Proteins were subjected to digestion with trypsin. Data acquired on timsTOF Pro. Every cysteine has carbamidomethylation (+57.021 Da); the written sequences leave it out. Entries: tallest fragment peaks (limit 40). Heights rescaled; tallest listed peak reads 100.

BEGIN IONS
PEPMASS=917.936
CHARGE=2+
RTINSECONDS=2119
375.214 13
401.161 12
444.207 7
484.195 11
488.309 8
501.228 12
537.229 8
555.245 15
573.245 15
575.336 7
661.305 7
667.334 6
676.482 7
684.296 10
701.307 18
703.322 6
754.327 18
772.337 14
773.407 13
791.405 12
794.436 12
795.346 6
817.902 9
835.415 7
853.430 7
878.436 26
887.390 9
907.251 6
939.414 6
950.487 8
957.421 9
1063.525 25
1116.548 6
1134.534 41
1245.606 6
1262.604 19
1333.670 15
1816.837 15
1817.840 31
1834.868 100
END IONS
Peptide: EAAETAQANASSESILDK
Probability correct: 99%
Competing matches: none close
PTMs: none
Explained intensity: 59%
Bonds covered: 12 of 17
Measured neutral mass: 1833.857 Da
Order taken from the database: A3-E4, N9-A10, S12-E13, L16-K18
Fragment ions: 375.214 (y3) | 401.161 (b4) | 484.195 (b5-18) | 488.309 (y4) | 555.245 (b6-18) | 573.245 (b6) | 575.336 (y5) | 667.334 (y13^2) | 684.296 (b7-17) | 701.307 (b7) | 754.327 (b8-18) | 772.337 (b8) | 773.407 (y7-18) | 791.405 (y7) | 817.902 (y16^2) | 853.430 (y17^2) | 878.436 (y8) | 939.414 (b10-18) | 957.421 (b10) | 1063.525 (y10) | 1116.548 (y11-18) | 1134.534 (y11) | 1245.606 (y12-17) | 1262.604 (y12) | 1333.670 (y13)